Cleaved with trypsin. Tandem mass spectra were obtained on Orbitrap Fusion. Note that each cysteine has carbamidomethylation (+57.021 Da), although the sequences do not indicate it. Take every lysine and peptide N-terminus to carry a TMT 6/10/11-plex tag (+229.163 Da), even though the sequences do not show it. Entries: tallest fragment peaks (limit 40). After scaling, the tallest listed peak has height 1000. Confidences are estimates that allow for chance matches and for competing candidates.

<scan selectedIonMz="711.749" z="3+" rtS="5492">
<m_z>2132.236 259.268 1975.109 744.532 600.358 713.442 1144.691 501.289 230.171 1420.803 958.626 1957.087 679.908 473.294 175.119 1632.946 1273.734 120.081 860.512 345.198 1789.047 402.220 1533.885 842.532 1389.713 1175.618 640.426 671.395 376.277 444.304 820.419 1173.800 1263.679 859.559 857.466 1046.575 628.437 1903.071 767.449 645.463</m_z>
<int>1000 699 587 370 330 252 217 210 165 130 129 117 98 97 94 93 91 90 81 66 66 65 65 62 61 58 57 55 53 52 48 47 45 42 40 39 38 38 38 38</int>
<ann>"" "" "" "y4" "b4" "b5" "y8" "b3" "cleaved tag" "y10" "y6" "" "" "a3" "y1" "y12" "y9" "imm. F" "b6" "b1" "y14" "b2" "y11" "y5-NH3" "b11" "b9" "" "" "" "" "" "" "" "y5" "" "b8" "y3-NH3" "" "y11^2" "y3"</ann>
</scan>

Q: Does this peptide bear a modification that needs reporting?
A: None to report.

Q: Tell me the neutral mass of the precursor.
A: Computed: 2132.225 Da. Method: (m/z − 1.00728) × 3.

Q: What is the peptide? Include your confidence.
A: DGVVIFEGEVDVLKR
Reliability: 0.99